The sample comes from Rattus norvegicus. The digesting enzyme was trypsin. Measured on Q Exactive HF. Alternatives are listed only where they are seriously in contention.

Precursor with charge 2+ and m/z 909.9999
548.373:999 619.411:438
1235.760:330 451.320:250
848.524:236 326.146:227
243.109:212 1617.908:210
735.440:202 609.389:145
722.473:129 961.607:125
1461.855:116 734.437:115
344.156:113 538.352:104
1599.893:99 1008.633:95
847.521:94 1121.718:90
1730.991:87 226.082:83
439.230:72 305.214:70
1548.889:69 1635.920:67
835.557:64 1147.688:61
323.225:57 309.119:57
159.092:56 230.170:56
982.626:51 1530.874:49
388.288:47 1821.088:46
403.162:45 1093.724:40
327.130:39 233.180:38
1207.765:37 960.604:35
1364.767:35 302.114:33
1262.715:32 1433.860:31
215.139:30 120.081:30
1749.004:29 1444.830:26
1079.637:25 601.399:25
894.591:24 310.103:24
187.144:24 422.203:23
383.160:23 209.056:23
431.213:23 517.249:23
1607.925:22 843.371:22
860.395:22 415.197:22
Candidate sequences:
1. NQTLTDWLLDAPK[TMTpro] (almost certain)
Modifications: a TMTpro tag on K13 | Precursor mass error: +0.2 ppm | Intensity explained: 49%
Interpreted peaks: y1 451.32 | y2 548.37 | y3 619.41 | y4 734.44 | y5 847.52 | y6 960.60 | b2 243.11 | b3 344.16 | y3-H2O 601.40 | b2-NH3 226.08 | b3-H2O 326.15 | b3-NH3 327.13 | b4-H2O 439.23 | int TL-CO 187.14 | int TL 215.14 | int DW 302.11 | int TDW 403.16 | int DWL 415.20 | int TLTD 431.21 | immonium W 159.09 | tag ion 305.21